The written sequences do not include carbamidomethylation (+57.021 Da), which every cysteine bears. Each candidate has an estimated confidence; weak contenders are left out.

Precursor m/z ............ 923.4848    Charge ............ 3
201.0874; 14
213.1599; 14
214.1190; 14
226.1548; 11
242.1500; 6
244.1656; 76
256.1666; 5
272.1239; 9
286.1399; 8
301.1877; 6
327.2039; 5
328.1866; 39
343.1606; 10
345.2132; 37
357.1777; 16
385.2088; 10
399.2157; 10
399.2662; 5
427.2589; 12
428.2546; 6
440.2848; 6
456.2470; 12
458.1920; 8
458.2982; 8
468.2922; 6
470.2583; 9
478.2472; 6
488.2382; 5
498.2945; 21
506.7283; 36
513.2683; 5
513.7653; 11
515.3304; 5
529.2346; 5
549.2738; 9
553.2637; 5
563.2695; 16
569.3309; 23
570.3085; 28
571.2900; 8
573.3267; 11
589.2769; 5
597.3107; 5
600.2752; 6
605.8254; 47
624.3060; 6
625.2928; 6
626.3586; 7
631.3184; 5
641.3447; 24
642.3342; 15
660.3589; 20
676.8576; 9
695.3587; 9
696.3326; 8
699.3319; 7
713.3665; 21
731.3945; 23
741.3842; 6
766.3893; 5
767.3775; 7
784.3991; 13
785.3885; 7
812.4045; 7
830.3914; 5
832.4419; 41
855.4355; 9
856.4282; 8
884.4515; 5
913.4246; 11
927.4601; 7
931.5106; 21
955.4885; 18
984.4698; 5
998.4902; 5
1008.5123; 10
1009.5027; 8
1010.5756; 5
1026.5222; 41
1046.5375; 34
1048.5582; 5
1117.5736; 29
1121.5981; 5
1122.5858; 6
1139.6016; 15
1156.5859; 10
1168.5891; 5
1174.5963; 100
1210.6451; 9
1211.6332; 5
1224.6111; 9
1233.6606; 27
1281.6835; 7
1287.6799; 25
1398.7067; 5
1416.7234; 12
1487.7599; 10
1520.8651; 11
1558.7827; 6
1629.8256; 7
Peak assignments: 244.1656 y2+ | 345.2132 y3+ | 458.2982 y4+ | 573.3267 y5+ | 660.3589 y6+ | 731.3945 y7+ | 832.4419 y8+ | 931.5106 y9+ | 1046.5375 y10+ | 1117.5736 y11+ | 1174.5963 y12+ | 1287.6799 y13+ | 1416.7234 y14+ | 1487.7599 y15+ | 1629.8256 y17+ | 213.1599 b2+ | 328.1866 b3+ | 427.2589 b4+ | 498.2945 b5+ | 569.3309 b6+ | 884.4515 b10+ | 955.4885 b11+ | 1026.5222 b12+ | 1139.6016 b13+ | 1210.6451 b14+ | 1281.6835 b15+ | 226.1548 y2-H2O+ | 327.2039 y3-H2O+ | 440.2848 y4-H2O+ | 1156.5859 y12-H2O+ | 1398.7067 y14-H2O+ | 1008.5123 b12-H2O+ | 1009.5027 b12-NH3+ | 1121.5981 b13-H2O+ | 1122.5858 b13-NH3+ | 201.0874 internal AE | 214.1190 internal AAA | 242.1500 internal VAA | 256.1666 internal AAI | 272.1239 internal AAE | 286.1399 internal DVA | 343.1606 internal AAAE | 357.1777 internal DVAA | 385.2088 internal AAEL
Rank 1: VLDVAAGSGNAAIAAAELGADVTASDLTPK (confidence 99%)
Calculated monoisotopic mass: 2767.4240 Da | Explained intensity: 60% | Backbone bonds with an ion: 24 of 29 | From protein: Methyltransferase type 11 domain-containing protein (FRAAL5546, Q0RED1) | Position in protein: 25-54 | Species: Frankia alni | Precursor neutral mass: 2767.433 Da

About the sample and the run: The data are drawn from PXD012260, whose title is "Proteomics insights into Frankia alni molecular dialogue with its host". Sample origin: Frankia alni ACN14a. Experimental condition: strain: ACN14a. The digest was prepared with trypsin. Measured on Q Exactive.